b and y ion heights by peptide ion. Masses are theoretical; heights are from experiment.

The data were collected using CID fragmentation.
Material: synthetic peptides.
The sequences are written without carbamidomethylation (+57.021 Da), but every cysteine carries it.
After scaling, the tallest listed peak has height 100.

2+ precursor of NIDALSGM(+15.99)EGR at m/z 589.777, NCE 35
175.12	1	y1
228.13	23	b2
232.14	4	y2
283.12	1	y5++
343.16	13	b3
361.18	8	y3
383.18	1	y7++
414.20	29	b4
418.70	1	y8++
476.21	4	y9++
508.22	7	y4
527.28	42	b5
532.76	5	y10++
565.24	59	y5
614.31	25	b6
652.27	100	y6
671.34	2	b7
765.36	39	y7
818.37	6	b8
836.39	21	y8
947.41	5	b9
951.42	99	y9
1004.44	2	b10
1064.50	1	y10

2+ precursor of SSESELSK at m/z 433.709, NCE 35
147.11	10	y1
175.07	34	b2
234.14	8	y2
238.64	1	y4++
304.11	100	b3
346.68	3	y6++
347.23	5	y3
390.19	6	y7++
391.15	2	b4
476.27	5	y4
520.19	2	b5
563.30	29	y5
633.27	3	b6
692.35	64	y6
720.30	4	b7
779.38	4	y7

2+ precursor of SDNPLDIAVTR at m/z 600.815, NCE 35
175.12	2	y1
203.07	3	b2
276.17	20	y2
280.18	1	y5++
317.11	9	b3
375.24	29	y3
394.24	1	y7++
414.16	3	b4
442.76	17	y8++
446.27	62	y4
499.79	95	y9++
527.25	11	b5
557.30	1	y10++
559.36	31	y5
642.27	19	b6
674.38	31	y6
755.36	31	b7
787.47	11	y7
826.39	19	b8
884.52	100	y8
925.46	18	b9
998.56	11	y9
1026.51	5	b10

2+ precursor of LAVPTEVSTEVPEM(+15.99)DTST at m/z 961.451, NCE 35
284.20	1	b3
308.15	1	y3
381.25	1	b4
423.17	1	y4
482.30	1	b5
570.21	1	y5
611.34	7	b6
699.25	1	y6
710.41	15	b7
796.30	38	y7
797.44	6	b8
895.37	14	y8
898.49	5	b9
1024.41	2	y9
1027.53	33	b10
1125.46	2	y10
1126.60	100	b11
1212.49	8	y11
1311.56	3	y12
1352.69	2	b13
1440.60	1	y13
1499.73	3	b14
1541.65	1	y14
1638.71	3	y15
1715.80	1	b16

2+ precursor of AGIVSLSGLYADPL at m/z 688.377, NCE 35
229.15	48	y2
242.15	5	b3
341.22	14	b4
344.18	25	y3
415.22	22	y4
428.25	24	b5
541.33	34	b6
578.28	94	y5
628.37	35	b7
748.39	15	y7
798.47	82	b9
835.42	40	y8
948.50	10	y9
961.54	38	b10
1032.57	42	b11
1035.54	43	y10
1134.60	6	y11
1147.60	100	b12
1244.65	10	b13
1247.69	2	y12
1304.71	1	y13

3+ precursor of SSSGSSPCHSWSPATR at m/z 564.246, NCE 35
175.07	4	b2
175.12	4	y1
222.63	2	y4++
262.10	1	b3
266.15	1	y5++
276.17	1	y2
319.12	1	b4
347.20	1	y3
359.19	1	y6++
402.70	1	y7++
406.16	2	b5
444.17	8	b9++
444.26	8	y4
471.23	2	y8++
487.69	1	b10++
493.19	2	b6
531.29	8	y5
580.72	3	b11++
590.24	1	b7
599.77	25	y10++
624.24	4	b12++
643.29	24	y11++
672.77	1	b13++
686.81	17	y12++
708.29	1	b14++
715.32	40	y13++
717.37	2	y6
750.27	12	b8
758.81	100	b15++
758.83	100	y14++
802.35	2	y15++
804.40	1	y7
887.33	1	b9
941.46	1	y8
974.36	1	b10
1101.49	1	y9
1160.44	1	b11
1247.47	1	b12

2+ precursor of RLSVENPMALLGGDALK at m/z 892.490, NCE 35
260.20	3	y2
270.19	1	b2
331.23	21	y3
357.22	3	b3
429.26	3	y9++
446.26	7	y4
456.29	9	b4
464.24	9	b8++
499.76	19	b9++
503.28	9	y5
543.30	10	y11++
556.30	24	b10++
560.30	48	y6
585.34	42	b5
600.33	1	y12++
612.84	12	b11++
641.35	6	b12++
669.86	5	b13++
673.39	45	y7
699.38	52	b6
714.38	4	y14++
727.38	8	b14++
762.90	13	b15++
786.47	30	y8
796.43	6	b7
814.44	4	y16++
819.44	7	b16++
857.51	19	y9
927.47	30	b8
988.55	5	y10
998.51	73	b9
1085.60	40	y11
1111.59	94	b10
1199.65	30	y12
1224.68	100	b11
1281.70	25	b12
1328.69	6	y13
1338.72	12	b13
1427.76	5	y14
1453.75	78	b14
1514.79	4	y15
1524.78	37	b15
1627.87	3	y16
1637.87	48	b16

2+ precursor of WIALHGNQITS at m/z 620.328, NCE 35
207.10	16	y2
300.17	10	b2
311.18	1	b5++
320.18	3	y3
371.21	4	b3
396.71	1	b7++
435.23	1	y8++
448.24	2	y4
460.74	15	b8++
470.75	1	y9++
484.29	2	b4
517.28	33	b9++
527.29	1	y10++
562.28	1	y5
567.81	100	b10++
678.37	1	b6
756.36	6	y7
792.42	4	b7
869.45	5	y8
920.47	23	b8
940.48	28	y9
1033.56	62	b9
1053.57	1	y10
1134.61	1	b10

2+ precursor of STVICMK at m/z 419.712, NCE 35
147.11	2	y1
189.09	30	b2
276.14	4	y4++
278.15	1	y2
288.16	8	b3
325.67	12	y5++
376.20	3	y6++
401.24	16	b4
438.18	15	y3
551.27	53	y4
561.27	1	b5
650.34	100	y5
692.31	3	b6
751.38	1	y6